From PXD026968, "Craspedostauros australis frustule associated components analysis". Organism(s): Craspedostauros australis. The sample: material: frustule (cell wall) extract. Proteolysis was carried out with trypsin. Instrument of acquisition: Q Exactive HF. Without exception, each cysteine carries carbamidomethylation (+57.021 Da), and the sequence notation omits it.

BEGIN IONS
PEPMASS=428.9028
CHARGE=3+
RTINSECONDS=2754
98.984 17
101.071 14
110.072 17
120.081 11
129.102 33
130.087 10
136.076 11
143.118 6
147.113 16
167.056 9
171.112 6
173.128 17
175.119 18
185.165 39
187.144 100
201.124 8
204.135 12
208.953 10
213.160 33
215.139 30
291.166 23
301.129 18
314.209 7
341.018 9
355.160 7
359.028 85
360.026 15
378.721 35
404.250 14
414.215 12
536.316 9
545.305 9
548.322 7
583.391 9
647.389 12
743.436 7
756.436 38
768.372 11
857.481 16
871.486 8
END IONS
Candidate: LYHPEQIISGK (secure)
PTMs: none
Theoretical neutral mass: 1283.6874 Da
Backbone bonds with an ion: 6 of 10
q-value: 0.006
Protein's organism: Craspedostauros australis
Annotated peaks:
147.11,y1
204.14,y2
291.17,y3
404.25,y4
871.49,y8
414.22,b3
768.37,b6
129.10,y1-18
130.09,y1-17
756.44,y7-18
378.72,y7-18^2
314.21,int. IIS
355.16,int. PEQ
101.07,imm(Q)
110.07,imm(H)
136.08,imm(Y)